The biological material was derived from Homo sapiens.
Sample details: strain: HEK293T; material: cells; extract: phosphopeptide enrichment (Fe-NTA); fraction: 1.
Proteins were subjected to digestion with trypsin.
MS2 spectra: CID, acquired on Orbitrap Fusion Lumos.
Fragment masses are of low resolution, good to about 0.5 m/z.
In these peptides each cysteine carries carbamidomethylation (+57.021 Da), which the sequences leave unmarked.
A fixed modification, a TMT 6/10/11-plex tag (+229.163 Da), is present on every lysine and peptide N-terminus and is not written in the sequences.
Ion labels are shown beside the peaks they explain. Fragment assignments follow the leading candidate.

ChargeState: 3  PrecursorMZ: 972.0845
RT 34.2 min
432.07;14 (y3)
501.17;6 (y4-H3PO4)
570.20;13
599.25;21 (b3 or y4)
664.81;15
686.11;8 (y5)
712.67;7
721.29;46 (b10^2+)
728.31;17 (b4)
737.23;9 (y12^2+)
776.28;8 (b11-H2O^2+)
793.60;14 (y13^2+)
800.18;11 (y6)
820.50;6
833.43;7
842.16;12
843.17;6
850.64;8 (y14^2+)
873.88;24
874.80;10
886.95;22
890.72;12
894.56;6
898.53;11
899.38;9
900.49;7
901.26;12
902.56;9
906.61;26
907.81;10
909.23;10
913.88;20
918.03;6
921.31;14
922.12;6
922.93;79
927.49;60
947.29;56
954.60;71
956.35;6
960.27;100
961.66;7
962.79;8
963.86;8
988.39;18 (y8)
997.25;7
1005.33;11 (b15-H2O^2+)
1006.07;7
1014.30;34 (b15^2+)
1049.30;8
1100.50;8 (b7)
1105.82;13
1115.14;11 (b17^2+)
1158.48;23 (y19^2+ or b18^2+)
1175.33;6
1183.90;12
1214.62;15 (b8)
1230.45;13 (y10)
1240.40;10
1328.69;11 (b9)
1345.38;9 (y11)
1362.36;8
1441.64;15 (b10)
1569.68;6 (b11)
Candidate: QLQEDQENNLQDNQTSNSS(+79.97)PCR 80%; QLQEDQENNLQDNQTSNS(+79.97)SPCR 20%
The site of the modification is ambiguous.
Taxon: Homo sapiens
Neutral mass: 2913.232 Da